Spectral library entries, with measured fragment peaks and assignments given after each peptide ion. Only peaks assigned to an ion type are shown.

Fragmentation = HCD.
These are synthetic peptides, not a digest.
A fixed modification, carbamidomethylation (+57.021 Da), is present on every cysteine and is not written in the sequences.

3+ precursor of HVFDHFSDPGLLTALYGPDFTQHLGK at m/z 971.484
120.081 ... 10 = immonium F
204.134 ... 8 = y2+
237.135 ... 15 = b2+
499.230 ... 9 = b4+
521.769 ... 10 = y9++
550.279 ... 19 = y10++
570.247 ... 18 = b10++
626.791 ... 35 = b11++
631.811 ... 23 = y11++
683.335 ... 29 = b12++
688.352 ... 10 = y12++
724.852 ... 56 = b13-H2O++
733.858 ... 28 = b13++
760.370 ... 100 = b14-H2O++
769.374 ... 72 = b14++
825.918 ... 65 = b15++
830.458 ... 9 = y7+
907.454 ... 36 = b16++
926.951 ... 10 = b17-H2O++
935.958 ... 20 = b17++
936.462 ... 30 = b17++ 13C
964.523 ... 23 = y18++
965.803 ... 44 = prec-NH3+++
985.414 ... 26 = b8+
1042.532 ... 49 = y9+
1099.555 ... 86 = y10+
1262.618 ... 62 = y11+
1338.660 ... 15 = y24++
1375.697 ... 21 = y12+
1446.725 ... 14 = y13+
Confidence: high

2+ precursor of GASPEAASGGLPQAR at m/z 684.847
175.119 ... 2 = y1+
216.098 ... 3 = b3+
227.103 ... 2 = int. PE
246.156 ... 2 = y2+
298.140 ... 2 = int. PEA
314.134 ... 1 = int. SPE
369.177 ... 1 = int. PEAA
424.182 ... 1 = b5-H2O+
442.194 ... 4 = b5+
456.206 ... 2 = int. PEAAS
471.267 ... 40 = y4+
495.220 ... 3 = b6-H2O+
513.231 ... 11 = b6+
556.274 ... 1 = a7+
566.258 ... 5 = b7-H2O+
568.297 ... 3 = y12-H2O++
577.302 ... 100 = y12++
584.266 ... 18 = b7+
584.355 ... 2 = y5+
611.812 ... 6 = y13-H2O++
620.818 ... 30 = y13++
641.373 ... 8 = y6+
653.288 ... 3 = b8-H2O+
671.301 ... 10 = b8+
675.842 ... 31 = prec-H2O++
698.395 ... 19 = y7+
710.309 ... 1 = b9-H2O+
728.320 ... 4 = b9+
785.431 ... 28 = y8+
856.465 ... 17 = y9+
880.416 ... 4 = b11-H2O+
898.427 ... 19 = b11+
927.502 ... 7 = y10+
1056.547 ... 2 = y11+
1123.539 ... 1 = b13+
1153.595 ... 3 = y12+
1194.568 ... 1 = b14+
Confidence: high

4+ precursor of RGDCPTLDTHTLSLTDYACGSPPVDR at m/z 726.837
133.043 ... 18 = immonium C(cam)
136.076 ... 38 = immonium Y
175.119 ... 5 = y1+
218.059 ... 4 = int. CG
232.075 ... 3 = int. AC
290.146 ... 3 = y2+
292.164 ... 38 = y5++
305.091 ... 9 = int. CGS
335.681 ... 5 = y6++
435.203 ... 6 = y8-H2O++
435.698 ... 3 = y8-NH3++
444.206 ... 42 = y8++
479.724 ... 10 = y9++
486.269 ... 11 = y4+
583.320 ... 100 = y5+
595.286 ... 5 = b16+++
649.638 ... 16 = b17+++
663.988 ... 3 = y18+++
670.352 ... 21 = y6+
673.314 ... 42 = b18+++
675.323 ... 9 = b12-H2O++
684.321 ... 11 = b12++
718.840 ... 8 = b13-H2O++
722.340 ... 44 = prec-H2O++++
722.586 ... 64 = prec-NH3++++
722.833 ... 64 = prec-NH3++++ 13C
745.662 ... 3 = b20+++
774.675 ... 11 = b21+++
784.379 ... 12 = b14++
825.899 ... 6 = y15++
834.907 ... 11 = b15++
869.397 ... 4 = y8-H2O+
883.418 ... 3 = b16-H2O++
887.404 ... 44 = y8+
892.419 ... 98 = b16++
915.400 ... 3 = b8+
958.443 ... 9 = y9+
973.952 ... 48 = b17++
1000.958 ... 6 = b18-NH3++
1009.469 ... 84 = b18++
1089.473 ... 5 = b19++
1117.997 ... 6 = b20++
1152.519 ... 3 = b21-H2O++
1153.009 ... 7 = b21-NH3++
1161.520 ... 15 = b21++
Confidence: high